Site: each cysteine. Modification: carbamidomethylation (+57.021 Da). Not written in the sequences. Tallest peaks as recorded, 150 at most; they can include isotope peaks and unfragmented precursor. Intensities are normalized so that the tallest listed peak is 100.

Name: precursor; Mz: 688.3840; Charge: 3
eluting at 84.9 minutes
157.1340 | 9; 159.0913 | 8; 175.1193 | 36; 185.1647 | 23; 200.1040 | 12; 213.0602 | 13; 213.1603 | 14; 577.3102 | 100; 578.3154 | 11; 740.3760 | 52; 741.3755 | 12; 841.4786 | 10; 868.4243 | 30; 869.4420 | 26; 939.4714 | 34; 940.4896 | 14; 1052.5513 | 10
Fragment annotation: 175.1193 y1 | 185.1647 a2 | 200.1040 internal AQ | 213.1603 b2 | 577.3102 y5 | 578.3154 y5 isotope | 740.3760 y6 | 741.3755 y6 isotope | 841.4786 b8 | 868.4243 y7 | 939.4714 y8 | 1052.5513 y9
Hits:
- VLTQLTGQVALAQYPSFAR [0.90]
Modifications: none; Molecular formula: C94H151N25O27; Theoretical neutral mass: 2062.1211 Da; Mass error: +4.4 ppm; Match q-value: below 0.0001; Protein: Heat-inducible transcription repressor HrcA (hrcA, A0AAJ5VDX5); Position in protein: 112-130; Neutral mass: 2062.130 Da; Order not shown by the fragments: V1-L2, T3-Q8, V9-A10, P15-A18

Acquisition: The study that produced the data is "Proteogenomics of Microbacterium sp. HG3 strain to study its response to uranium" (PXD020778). Taxonomy: Microbacterium sp. Recorded for this sample: strain: HG3. The digesting enzyme was trypsin. Instrument for these spectra: Q Exactive HF.